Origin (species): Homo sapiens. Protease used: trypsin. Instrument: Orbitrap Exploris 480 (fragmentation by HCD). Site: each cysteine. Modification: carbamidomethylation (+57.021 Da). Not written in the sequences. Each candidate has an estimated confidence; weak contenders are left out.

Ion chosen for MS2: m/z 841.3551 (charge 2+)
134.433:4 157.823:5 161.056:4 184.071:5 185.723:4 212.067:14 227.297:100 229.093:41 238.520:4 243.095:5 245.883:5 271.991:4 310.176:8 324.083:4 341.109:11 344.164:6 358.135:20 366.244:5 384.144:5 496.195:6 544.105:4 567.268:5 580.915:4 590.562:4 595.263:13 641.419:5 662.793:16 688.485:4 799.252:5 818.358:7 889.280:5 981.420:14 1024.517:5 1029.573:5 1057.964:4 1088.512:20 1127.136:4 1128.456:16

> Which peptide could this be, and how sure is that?
NNEPVM(+15.99)YTYDEYK (prob. 99%)

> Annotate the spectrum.
  229.093 b2
  358.135 b3
  662.793 y10^2
  981.420 y7
  212.067 b2-17
  341.109 b3-17
  310.176 y2
  818.358 y6
  344.164 internal PVM(+15.99)

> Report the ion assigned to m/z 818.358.
For m/z 818.358, the assignment is y6: the last 6 residues (TYDEYK), charge 1+.